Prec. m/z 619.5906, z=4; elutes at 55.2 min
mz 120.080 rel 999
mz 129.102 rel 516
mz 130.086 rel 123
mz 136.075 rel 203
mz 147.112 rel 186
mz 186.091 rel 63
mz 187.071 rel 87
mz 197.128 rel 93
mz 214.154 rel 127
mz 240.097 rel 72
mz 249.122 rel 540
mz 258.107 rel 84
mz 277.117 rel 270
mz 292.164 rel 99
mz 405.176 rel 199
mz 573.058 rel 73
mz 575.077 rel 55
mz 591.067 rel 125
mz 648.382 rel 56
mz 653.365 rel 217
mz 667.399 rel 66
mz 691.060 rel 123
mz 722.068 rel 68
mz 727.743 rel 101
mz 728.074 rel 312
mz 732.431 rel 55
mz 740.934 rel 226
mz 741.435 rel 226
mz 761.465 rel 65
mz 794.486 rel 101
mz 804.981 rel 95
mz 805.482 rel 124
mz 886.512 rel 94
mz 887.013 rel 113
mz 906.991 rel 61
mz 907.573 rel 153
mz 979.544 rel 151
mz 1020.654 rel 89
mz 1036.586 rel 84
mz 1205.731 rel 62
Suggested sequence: FEQLGEYKFQNALLVRYTKK
Confidence: secure
Calculated mass: 2474.3322 Da
Error: +0.4 ppm
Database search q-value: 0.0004
Protein: Albumin (ALB, P02768)
Location: 419-438
Precursor neutral mass: 2474.333 Da
What each peak is:
Imm-F	120.080
y1-H2O+	129.102
y1-NH3+	130.086
Imm-Y	136.075
y1+	147.112
GE internal	187.071
EQ-H2O internal	240.097
a2+	249.122
EQ internal	258.107
b2+	277.117
YK internal	292.164
b3+	405.176
y16+++	653.365
y11++	667.399
y17+++	691.060
y12++	740.934
y12++ isotope	741.435
y6+	794.486
y13++	804.981
y13++ isotope	805.482
y14++	886.512
y14++ isotope	887.013
y7+	907.573
y16++	979.544
y8+	1020.654
y10+	1205.731

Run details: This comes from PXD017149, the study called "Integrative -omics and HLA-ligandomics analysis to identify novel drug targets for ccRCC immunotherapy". The origin of the sample is Homo sapiens. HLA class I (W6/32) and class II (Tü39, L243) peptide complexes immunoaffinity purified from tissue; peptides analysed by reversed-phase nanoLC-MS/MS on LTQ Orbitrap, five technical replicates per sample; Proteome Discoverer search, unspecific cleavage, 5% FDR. Conditions of this sample: material: tumor tissue; clinical group: clear cell renal cell carcinoma; extract: HLA class II peptides (Tü39 and L243 immunoprecipitation). Measurement was carried out with no protease digestion. Which instrument and fragmentation? LTQ Orbitrap and HCD.